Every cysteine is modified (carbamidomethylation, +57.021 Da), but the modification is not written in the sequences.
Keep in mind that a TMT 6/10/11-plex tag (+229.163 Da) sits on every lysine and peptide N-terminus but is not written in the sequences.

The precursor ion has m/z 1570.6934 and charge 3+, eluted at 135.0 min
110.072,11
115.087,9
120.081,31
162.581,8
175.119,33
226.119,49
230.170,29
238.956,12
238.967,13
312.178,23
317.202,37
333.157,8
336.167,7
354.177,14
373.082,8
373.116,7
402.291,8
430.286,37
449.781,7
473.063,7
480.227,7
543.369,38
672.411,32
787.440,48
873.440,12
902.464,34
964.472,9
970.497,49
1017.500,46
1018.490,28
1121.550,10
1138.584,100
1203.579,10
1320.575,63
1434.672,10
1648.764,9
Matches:
  SLLEDDDMGDLVDAEEY(ph)LVPQQGFFCPDPAPGAGGM(ox)VHHR - 80%
Marked peaks:
110.072,11 = immonium H
115.087,9 = ?
120.081,31 = immonium F
162.581,8 = ?
175.119,33 = y1
226.119,49 = internal PQ
230.170,29 = whole tag
238.956,12 = ?
238.967,13 = ?
312.178,23 = y2
317.202,37 = b1
333.157,8 = internal QGF
336.167,7 = ?
354.177,14 = internal PQQ
373.082,8 = internal EY(ph)
373.116,7 = internal CPD
402.291,8 = a2
430.286,37 = b2
449.781,7 = ?
473.063,7 = ?
480.227,7 = internal QGFF
543.369,38 = b3
672.411,32 = b4
787.440,48 = b5
873.440,12 = y9-CH4SO
902.464,34 = b6
964.472,9 = ?
970.497,49 = y10-CH4SO
1017.500,46 = b7
1018.490,28 = ?
1121.550,10 = ?
1138.584,100 = y12-CH4SO
1203.579,10 = ?
1320.575,63 = b10
1434.672,10 = ?
1648.764,9 = ?

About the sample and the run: In terms of species, the sample is from Homo sapiens. Proteolysis was carried out with trypsin. Peptides were fragmented with HCD and the spectra were recorded on Q Exactive.